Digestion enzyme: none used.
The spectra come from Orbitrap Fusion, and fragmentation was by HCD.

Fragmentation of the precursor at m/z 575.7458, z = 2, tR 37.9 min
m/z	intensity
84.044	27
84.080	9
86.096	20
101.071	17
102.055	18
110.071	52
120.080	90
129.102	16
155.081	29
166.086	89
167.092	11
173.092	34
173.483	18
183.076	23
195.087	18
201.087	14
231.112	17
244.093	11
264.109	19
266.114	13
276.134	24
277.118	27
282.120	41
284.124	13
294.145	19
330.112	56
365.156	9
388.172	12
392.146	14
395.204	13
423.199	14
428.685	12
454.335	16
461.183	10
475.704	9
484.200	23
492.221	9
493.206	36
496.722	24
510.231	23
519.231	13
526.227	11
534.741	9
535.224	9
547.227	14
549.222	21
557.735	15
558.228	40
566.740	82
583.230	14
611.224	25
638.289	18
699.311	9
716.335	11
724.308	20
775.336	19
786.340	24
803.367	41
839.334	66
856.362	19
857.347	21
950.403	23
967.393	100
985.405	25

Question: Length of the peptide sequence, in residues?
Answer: Length: 10 residues.

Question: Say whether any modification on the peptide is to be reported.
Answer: Yes, as follows: oxidation on M3.

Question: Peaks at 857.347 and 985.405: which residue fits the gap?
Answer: The gap equals 128.058 and corresponds to glutamine (Q), which has a residue mass of 128.059.

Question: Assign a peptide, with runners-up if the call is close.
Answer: EAM[Oxidation]SGHIDQF (almost certain, 99%)

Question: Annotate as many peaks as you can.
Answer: 166.086 is y1, 294.145 is y2, 716.335 is y6, 803.367 is y7, 950.403 is y8, 475.704 is y8^2, 201.087 is b2, 857.347 is b8, 985.405 is b9, 493.206 is b9^2, 276.134 is y2-H2O, 277.118 is y2-NH3, 392.146 is y3-NH3, 699.311 is y6-NH3, 786.340 is y7-NH3, 183.076 is b2-H2O, 284.124 is b3-CH4SO, 330.112 is b3-H2O, 611.224 is b6-H2O, 724.308 is b7-H2O, 839.334 is b8-H2O, 967.393 is b9-H2O, 484.200 is b9-H2O^2, 102.055 is a1, 173.092 is a2, 566.740 is precursor-H2O^2, 167.092 is internal GH-CO, 195.087 is internal GH, 244.093 is internal DQ, 264.109 is internal SGH-H2O, 282.120 is internal SGH, 395.204 is internal SGHI, 423.199 is internal GHID, 84.044 is imm(E-H2O), 86.096 is imm(L/I), 101.071 is imm(Q), 110.071 is imm(H), 120.080 is imm(F)

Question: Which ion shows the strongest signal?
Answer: The annotation at m/z 967.393 is b9-H2O, which stands for the first 9 residues (EAMSGHIDQ), charge 1+ after loss of water.

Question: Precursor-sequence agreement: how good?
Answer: Calculated m/z: 575.7453; error: +0.8 ppm.